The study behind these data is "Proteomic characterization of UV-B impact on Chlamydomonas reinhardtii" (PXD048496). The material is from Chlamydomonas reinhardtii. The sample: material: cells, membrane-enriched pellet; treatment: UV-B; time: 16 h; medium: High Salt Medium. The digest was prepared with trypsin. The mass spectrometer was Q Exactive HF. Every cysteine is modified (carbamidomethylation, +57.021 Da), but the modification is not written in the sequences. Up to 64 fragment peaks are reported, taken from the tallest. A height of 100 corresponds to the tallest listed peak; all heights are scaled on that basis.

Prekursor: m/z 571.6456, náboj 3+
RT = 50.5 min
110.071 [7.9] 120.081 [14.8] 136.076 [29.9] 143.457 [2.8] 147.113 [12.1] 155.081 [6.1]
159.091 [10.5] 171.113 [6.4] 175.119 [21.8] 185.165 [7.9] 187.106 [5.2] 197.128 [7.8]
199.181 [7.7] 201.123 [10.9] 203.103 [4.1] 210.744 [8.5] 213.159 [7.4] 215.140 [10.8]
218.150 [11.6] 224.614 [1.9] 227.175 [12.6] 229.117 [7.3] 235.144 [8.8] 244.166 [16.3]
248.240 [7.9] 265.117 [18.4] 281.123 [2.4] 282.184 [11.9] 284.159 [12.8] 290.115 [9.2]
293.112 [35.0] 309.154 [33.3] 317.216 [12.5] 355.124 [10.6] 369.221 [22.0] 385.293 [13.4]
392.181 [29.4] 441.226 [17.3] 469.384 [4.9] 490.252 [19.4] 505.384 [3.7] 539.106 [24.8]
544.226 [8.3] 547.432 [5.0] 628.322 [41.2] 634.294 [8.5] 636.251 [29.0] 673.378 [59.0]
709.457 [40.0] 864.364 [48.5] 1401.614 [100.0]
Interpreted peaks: 147.113 y1+ +K | 218.150 y2+ +A | 317.216 y3+ +V | 293.112 b2+ +YE | 392.181 b3+ +V | 201.123 y2-NH3+ | 265.117 a2+ | 309.154 internal-PPN | 136.076 immonium Y
Ranking: {"YEVVPPNIQQDIVAK": 0.90}
Mods: none; Calculated mass: 1711.9145 Da; Error: +0.3 ppm; Organism: Chlamydomonas reinhardtii; Observed mass: 1711.915 Da